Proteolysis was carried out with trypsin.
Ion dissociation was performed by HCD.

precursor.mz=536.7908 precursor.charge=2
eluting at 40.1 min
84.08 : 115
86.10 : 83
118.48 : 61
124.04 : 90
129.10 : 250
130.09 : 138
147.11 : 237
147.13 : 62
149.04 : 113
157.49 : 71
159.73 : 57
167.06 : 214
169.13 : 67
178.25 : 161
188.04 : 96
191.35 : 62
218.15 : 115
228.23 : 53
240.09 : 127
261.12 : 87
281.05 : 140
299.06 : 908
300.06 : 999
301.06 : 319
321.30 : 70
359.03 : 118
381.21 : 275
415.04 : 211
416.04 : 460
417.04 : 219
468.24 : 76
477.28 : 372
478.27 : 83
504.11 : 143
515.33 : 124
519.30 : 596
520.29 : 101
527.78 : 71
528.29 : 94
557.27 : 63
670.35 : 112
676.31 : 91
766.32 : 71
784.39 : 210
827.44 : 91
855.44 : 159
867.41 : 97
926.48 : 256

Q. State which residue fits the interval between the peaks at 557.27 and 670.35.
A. Here the gap is 113.08, a match for leucine or isoleucine (L/I) with its residue mass of 113.08.

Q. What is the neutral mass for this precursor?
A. Mass (neutral) 1071.567 Da, computed as (m/z − 1.00728) × 2.

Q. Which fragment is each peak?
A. 147.11 y_1 +K; 218.15 y_2 +A; 557.27 b_5; 670.35 b_6 +L; 784.39 b_7 +N; 855.44 b_8 +A; 926.48 b_9 +A; 129.10 y_1-H2O; 130.09 y_1-NH3; 827.44 y_8-H2O; 527.78 precursor-H2O^2; 84.08 K-NH3 immonium; 86.10 L/I immonium

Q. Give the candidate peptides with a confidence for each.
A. AREEALNAAK
ID confidence: 0.99
Could also be: nothing close

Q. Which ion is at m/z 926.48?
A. m/z 926.48, ion b_9, the first 9 residues (AREEALNAA), charge 1+.

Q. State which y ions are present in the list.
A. y1 and y2.

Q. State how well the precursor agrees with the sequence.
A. Expected m/z 536.7909; deviation -0.2 ppm.

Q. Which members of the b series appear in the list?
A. b5, b6, b7, b8 and b9.